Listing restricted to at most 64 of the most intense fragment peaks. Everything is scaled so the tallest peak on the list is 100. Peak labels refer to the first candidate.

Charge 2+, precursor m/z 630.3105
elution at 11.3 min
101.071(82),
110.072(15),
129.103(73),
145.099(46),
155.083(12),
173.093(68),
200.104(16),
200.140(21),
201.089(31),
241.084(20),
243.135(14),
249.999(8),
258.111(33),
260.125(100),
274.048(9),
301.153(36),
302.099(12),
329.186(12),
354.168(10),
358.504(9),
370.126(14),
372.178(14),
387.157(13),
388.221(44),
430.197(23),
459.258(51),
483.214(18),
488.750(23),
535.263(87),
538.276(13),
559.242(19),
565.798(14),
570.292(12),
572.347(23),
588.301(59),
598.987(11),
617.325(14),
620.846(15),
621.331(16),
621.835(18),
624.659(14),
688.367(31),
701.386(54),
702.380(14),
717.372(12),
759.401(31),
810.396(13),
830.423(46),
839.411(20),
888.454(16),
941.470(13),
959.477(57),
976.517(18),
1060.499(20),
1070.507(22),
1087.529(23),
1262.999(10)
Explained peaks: 260.125: y(3), 535.263: y(10)-18^2, 101.071: immonium Q, 173.093: b(2), 588.301: y(6), 959.477: y(9), 701.386: y(7), 459.258: y(5), 145.099: a(2), 830.423: y(8), 388.221: y(4), 301.153: b(3), 258.111: internal-QE, 201.089: internal-EA, 1087.529: y(10), 430.197: b(4), 1070.507: y(10)-17, 200.140: internal-AK, 559.242: b(5), 200.104: internal-AQ, 243.135: internal-EL, 372.178: internal-EEL, 941.470: y(9)-18, 329.186: internal-EAK, 155.083: b(2)-18, 570.292: y(6)-18, 354.168: internal-EEL-18
Proposed peptide: TAQEELEAKPGS
Estimated probability: 99%
Precursor error: +1.9 ppm
Intensity explained: 65%
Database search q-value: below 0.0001
Protein: Uncharacterized protein (C3Y92_10805, A0A4P6HM43)
Measured neutral mass: 1258.606 Da
Stretches of unproven order: T1-A2, P10-S12

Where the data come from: The sample: material: cells; genotype: wild type; treatment: electron donor: ethanol; dose: 20 mM; medium: sulfate basal medium with cobalt and vitamin B12; time: mid-exponential phase. Peptides were produced with trypsin as the protease. The instrument was Orbitrap Exploris 480, and the fragmentation method was HCD.